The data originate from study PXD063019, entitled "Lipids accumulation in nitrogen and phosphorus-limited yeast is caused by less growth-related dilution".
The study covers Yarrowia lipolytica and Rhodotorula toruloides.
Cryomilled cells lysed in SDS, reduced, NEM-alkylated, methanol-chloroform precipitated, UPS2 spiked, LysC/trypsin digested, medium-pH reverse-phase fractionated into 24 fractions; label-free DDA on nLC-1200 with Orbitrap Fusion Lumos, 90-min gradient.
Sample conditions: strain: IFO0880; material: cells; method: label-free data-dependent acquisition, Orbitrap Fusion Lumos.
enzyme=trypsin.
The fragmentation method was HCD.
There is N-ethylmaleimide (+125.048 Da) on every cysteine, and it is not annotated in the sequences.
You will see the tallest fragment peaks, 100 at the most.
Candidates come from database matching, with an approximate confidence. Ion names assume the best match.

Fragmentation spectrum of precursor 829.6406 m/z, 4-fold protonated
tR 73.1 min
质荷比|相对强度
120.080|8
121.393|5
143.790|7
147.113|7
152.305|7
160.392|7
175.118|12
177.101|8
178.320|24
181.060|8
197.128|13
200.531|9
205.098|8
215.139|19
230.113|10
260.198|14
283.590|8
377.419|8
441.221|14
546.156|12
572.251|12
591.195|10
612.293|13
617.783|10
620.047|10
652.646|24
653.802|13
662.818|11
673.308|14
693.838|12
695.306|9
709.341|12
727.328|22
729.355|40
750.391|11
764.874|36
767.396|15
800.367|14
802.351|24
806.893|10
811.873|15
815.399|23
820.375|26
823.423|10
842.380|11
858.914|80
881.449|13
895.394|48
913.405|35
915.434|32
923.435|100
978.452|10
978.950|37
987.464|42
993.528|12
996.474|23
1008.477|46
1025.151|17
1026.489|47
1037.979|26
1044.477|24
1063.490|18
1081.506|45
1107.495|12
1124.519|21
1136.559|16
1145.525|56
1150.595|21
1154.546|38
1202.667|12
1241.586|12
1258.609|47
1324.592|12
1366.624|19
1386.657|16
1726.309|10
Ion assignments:
y1 +R: 175.118
y3 +HE: 441.221
y5 +TM: 673.308
y6 +E: 802.351
y7 +L: 915.434
y8 +E: 1044.477
y9 +T: 1145.525
y10 +L: 1258.609
y11 +Q: 1386.657
y11++: 693.838
y12++ +A: 729.355
y13++ +A: 764.874
y14++ +T: 815.399
y15++ +S: 858.914
y16++ +E: 923.435
y17++ +Q: 987.464
y18++ +T: 1037.979
y19++ +S: 1081.506
y27+++: 1025.151
b6: 695.306
b8 +FA: 913.405
b9 +L: 1026.489
b10 +Q: 1154.546
b11 +S: 1241.586
b14++ +TQE: 800.367
y14-NH3++: 806.893
y17-H2O++: 978.452
y17-NH3++: 978.950
b8-H2O: 895.394
b9-H2O: 1008.477
b11-H2O++: 612.293
b12-H2O++: 662.818
b13-NH3++: 727.328
a2: 215.139
int(TQ): 230.113
F immonium: 120.080
Interpretation: ELEDAHFALQSTQESTAAQLTELETMHER
Certainty: confident
Competing matches: none close
Mods: none; Elemental formula: C139H219N39O53S; Calculated mass: 3314.5361 Da; Precursor mass error: -0.8 ppm; Intensity explained: 67%; Bond coverage: 21 of 28; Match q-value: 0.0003